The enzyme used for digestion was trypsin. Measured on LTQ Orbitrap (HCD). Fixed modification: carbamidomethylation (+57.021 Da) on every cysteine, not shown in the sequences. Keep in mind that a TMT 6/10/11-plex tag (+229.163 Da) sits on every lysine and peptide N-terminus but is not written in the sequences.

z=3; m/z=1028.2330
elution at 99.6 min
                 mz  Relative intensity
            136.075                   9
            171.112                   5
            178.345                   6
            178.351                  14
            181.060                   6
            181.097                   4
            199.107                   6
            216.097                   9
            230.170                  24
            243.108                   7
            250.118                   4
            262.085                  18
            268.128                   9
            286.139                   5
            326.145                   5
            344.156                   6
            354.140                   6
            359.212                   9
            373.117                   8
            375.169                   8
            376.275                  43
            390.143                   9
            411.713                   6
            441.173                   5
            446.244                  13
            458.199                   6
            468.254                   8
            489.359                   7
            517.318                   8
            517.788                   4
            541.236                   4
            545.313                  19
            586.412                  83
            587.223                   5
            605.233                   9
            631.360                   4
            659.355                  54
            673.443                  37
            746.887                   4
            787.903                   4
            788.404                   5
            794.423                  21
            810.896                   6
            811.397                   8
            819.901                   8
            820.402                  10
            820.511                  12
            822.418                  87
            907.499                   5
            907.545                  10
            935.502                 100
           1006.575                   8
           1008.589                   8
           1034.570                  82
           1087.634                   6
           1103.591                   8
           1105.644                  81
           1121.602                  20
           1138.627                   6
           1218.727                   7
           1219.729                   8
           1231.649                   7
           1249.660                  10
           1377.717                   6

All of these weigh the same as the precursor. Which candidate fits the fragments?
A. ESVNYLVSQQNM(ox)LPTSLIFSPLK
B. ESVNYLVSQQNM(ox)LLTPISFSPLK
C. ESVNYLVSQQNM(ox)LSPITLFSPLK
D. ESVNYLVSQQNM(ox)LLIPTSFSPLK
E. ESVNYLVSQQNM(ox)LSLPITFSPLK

Option: D; peptide: ESVNYLVSQQNM(ox)LLIPTSFSPLK. Ion types: b and y; matched: 15 for A, 17 for B, 15 for C, 19 for D and 15 for E.

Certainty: confident
Labelled peaks: 136.075: immonium Y, 171.112: internal PT-28, 181.097: internal PT-18, 199.107: internal PT, 216.097: internal SQ, 230.170: cleaved tag, 243.108: internal QN, 262.085: internal NM(ox), 268.128: internal PTS-18, 286.139: internal PTS, 326.145: internal SQQ-18, 344.156: internal SQQ, 359.212: b1, 375.169: internal NM(ox)L, 376.275: y1, 390.143: internal QNM(ox), 446.244: b2, 458.199: internal SQQN, 489.359: y2, 517.318: a3, 545.313: b3, 586.412: y3, 631.360: a4, 659.355: b4, 673.443: y4, 794.423: a5, 820.511: y5, 822.418: b5, 907.545: y6, 935.502: b6, 1006.575: a7, 1008.589: y7, 1034.570: b7, 1087.634: y8-18, 1103.591: b8-18, 1105.644: y8, 1121.602: b8, 1218.727: y9, 1219.729: y9 M+1, 1231.649: b9-18, 1249.660: b9, 1377.717: b10